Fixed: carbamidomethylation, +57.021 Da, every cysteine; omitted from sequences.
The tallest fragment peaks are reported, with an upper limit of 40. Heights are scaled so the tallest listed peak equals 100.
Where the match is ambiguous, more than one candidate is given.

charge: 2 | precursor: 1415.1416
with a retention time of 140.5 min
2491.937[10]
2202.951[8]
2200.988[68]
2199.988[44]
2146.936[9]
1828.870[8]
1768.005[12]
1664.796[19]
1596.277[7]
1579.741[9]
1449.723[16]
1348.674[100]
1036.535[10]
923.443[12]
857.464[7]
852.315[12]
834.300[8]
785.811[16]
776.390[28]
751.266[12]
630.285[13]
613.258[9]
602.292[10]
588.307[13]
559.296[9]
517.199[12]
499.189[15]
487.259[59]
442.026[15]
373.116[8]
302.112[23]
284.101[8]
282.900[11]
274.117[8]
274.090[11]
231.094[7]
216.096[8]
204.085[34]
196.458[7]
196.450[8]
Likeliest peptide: DWSQLPDCYSQTPGGTLFSTTPGGTR (highly likely, 90%)
Mods: only the fixed ones
Molecular formula: C122H181N33O43S
Calculated monoisotopic mass: 2828.2712 Da
Precursor mass error: -0.9 ppm
Explained intensity: 70%
Cleavages seen: 11 of 25
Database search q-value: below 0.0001
Source protein: Eukaryotic translation initiation factor 4E binding protein 3, like (EIF4EBP3, A0A671YZE6)
Location: 23-48
Organism: Sparus aurata
Fragment matches: 1348.67: y(14); 2200.99: y(21) isotope; 487.26: y(5); 2199.99: y(21); 776.39: y(8); 302.11: b(2); 1664.80: y(17); 1449.72: y(15); 499.19: b(4)-H2O; 630.29: b(5); 588.31: y(6); 751.27: internal PDCYSQ; 923.44: y(9); 517.20: b(4); 1036.54: y(10); 602.29: a(5); 613.26: b(5)-NH3; 373.12: internal PDC; 284.10: b(2)-H2O; 274.12: a(2); 216.10: internal SQ

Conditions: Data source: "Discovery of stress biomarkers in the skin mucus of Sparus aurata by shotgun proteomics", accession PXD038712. The sample material stems from Sparus aurata. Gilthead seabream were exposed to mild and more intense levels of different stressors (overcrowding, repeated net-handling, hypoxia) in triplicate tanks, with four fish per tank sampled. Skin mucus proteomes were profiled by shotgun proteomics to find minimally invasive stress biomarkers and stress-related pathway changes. Recorded for this sample: material: skin mucus; treatment: hypoxia. The protease used was trypsin. Recorded on Q Exactive.